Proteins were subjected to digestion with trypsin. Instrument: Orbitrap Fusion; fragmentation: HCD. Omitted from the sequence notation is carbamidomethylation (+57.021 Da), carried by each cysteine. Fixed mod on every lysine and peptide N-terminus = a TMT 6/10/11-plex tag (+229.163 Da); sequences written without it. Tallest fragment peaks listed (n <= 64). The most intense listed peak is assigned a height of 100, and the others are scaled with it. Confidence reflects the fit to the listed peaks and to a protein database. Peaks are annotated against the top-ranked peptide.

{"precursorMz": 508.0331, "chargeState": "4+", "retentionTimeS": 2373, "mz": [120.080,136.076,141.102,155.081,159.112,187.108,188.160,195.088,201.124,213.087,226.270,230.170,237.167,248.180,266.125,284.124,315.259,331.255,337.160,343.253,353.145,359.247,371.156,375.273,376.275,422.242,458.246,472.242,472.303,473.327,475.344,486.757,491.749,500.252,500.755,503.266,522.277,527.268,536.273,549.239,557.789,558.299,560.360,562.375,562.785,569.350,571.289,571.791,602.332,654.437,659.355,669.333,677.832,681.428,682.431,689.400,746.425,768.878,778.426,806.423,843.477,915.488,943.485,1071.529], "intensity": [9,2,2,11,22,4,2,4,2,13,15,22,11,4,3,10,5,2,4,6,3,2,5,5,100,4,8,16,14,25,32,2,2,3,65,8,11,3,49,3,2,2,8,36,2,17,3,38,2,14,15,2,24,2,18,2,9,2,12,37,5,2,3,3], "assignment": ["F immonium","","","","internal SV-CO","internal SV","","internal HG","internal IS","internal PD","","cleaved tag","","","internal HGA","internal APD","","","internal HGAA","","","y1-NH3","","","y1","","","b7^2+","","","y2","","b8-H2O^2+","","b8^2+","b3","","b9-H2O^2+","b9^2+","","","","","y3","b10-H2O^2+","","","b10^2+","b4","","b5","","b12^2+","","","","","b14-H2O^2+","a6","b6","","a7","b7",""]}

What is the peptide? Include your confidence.
GSEVGFHGAAPDISVK (prob. 99%)